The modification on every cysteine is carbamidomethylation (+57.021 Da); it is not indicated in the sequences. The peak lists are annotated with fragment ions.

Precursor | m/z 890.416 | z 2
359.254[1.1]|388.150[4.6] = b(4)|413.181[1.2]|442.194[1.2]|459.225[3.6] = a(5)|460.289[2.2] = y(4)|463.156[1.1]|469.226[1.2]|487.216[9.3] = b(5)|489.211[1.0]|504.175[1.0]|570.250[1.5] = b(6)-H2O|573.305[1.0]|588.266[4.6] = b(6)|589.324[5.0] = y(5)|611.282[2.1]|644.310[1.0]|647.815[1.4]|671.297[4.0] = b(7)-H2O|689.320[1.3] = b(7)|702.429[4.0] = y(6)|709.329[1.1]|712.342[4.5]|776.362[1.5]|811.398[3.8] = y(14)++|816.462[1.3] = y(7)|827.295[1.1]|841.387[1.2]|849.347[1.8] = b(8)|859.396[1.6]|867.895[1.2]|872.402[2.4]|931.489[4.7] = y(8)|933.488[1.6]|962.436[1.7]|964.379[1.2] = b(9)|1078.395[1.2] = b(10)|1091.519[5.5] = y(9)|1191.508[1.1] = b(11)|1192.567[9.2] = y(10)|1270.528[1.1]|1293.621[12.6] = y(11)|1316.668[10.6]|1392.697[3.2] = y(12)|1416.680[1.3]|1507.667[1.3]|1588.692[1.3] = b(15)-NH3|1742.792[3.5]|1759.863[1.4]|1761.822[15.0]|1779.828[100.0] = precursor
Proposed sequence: GTNDVTTCDNIETALR
Estimated probability: 0.99
Lower-ranked matches: -
Intensity explained: 74% | Bond coverage: 10 of 15 | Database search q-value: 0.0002 | Observed mass: 1778.817 Da | Order not fixed by the main ion series: G1-T2, N3-D4, T13-R16

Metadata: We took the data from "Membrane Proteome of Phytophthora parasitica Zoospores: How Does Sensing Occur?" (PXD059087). The sample is from Phytophthora nicotianae. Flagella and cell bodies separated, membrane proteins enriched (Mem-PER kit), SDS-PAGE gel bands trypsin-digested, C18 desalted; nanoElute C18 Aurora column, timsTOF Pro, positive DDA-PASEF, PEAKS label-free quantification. Sample details: material: zoospore flagella membrane fraction; time: zoospore stage; medium: V8 liquid medium, then 2% water agar for 7 days, zoospores released in water; extract: membrane-enriched (Mem-PER), SDS-PAGE gel band in-gel tryptic digest. Proteins were digested with trypsin. Instrument | timsTOF Pro.